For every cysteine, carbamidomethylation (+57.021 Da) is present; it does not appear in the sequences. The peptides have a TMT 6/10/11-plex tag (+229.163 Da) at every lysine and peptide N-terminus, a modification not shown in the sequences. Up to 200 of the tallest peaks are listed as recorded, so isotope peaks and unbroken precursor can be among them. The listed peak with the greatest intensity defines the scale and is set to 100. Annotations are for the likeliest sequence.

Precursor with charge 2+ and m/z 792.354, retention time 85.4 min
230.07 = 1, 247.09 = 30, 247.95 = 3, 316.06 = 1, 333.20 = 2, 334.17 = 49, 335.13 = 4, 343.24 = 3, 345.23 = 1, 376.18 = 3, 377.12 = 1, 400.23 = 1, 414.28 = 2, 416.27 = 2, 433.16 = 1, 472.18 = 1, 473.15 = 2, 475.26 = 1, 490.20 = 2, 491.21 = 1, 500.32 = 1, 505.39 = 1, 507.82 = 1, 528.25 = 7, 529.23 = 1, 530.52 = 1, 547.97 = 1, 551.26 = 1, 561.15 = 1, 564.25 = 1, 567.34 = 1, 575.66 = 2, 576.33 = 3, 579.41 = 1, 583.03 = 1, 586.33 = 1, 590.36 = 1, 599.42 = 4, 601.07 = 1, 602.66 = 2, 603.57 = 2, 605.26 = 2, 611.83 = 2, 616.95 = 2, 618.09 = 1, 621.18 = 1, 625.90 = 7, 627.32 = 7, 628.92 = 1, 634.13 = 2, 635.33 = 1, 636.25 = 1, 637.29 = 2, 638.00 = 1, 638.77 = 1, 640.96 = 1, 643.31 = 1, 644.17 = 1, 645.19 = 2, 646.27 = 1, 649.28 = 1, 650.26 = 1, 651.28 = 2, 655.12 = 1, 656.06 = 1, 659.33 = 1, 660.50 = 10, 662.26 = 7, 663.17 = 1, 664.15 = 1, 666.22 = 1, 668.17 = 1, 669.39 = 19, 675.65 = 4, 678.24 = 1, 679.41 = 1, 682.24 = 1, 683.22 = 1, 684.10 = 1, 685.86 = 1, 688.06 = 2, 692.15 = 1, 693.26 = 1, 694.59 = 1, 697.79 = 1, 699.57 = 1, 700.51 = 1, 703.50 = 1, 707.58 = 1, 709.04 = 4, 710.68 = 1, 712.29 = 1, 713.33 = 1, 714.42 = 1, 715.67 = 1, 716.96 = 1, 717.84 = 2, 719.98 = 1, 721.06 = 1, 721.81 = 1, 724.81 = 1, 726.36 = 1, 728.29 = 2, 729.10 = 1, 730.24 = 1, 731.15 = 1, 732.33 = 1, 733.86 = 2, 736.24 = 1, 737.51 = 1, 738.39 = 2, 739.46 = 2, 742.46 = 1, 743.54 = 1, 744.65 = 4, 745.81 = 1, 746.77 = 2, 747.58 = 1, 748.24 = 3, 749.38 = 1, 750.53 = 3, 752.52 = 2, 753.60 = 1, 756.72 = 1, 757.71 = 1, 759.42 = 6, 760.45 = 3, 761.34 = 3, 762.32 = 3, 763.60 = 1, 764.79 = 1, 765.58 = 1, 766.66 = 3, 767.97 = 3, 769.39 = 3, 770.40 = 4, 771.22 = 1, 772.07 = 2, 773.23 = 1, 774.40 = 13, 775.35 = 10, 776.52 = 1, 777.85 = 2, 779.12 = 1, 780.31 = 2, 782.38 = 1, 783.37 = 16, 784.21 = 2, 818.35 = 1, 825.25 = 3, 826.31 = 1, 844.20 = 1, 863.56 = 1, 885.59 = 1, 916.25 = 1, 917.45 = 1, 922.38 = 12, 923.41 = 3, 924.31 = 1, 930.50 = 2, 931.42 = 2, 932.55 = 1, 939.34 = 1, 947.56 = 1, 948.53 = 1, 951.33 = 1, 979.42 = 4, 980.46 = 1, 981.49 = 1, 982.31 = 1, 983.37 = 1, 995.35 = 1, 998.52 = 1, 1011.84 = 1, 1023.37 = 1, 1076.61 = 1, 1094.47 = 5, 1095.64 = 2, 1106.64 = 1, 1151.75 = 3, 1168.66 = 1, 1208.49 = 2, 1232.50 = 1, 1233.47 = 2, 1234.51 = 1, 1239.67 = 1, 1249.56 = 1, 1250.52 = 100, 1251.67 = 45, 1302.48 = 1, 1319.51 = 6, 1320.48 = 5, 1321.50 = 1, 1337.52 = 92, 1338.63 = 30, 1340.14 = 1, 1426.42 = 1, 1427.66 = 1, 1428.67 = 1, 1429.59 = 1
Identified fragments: 247.09 (y2 +PM); 334.17 (y3 +S); 490.20 (y5 +GV); 662.26 (y7 +GD); 825.25 (y8 +Y); 759.42 (b4); 922.38 (b5 +Y); 979.42 (b6 +G); 1094.47 (b7 +D); 1250.52 (b9 +GV); 1337.52 (b10 +S); 627.32 (b3-H2O); 1319.51 (b10-H2O); 783.37 (precursor-H2O 2+); 491.21 (y5 13C); 663.17 (y7 13C); 760.45 (b4 13C); 826.31 (y8 13C); 923.41 (b5 13C); 980.46 (b6 13C); 1095.64 (b7 13C); 1251.67 (b9 13C); 1338.63 (b10 13C)
Peptide: WDNNYGDGVSPM
Conf.: 99%
Molecular formula: C66[13C]4H99N16[15N]O23S; Backbone bonds with an ion: 6 of 11; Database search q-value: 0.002; Termini: one end was not made by the enzyme; Residues the ladder does not order: W1-N4, G8-V9, P11-M12

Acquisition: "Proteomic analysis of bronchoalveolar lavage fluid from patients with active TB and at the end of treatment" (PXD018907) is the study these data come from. The sample was prepared from Homo sapiens. Digestion enzyme: trypsin. Peptides were fragmented with CID and the spectra were recorded on Orbitrap Fusion Lumos. Fragment m/z values are accurate only to about 0.5.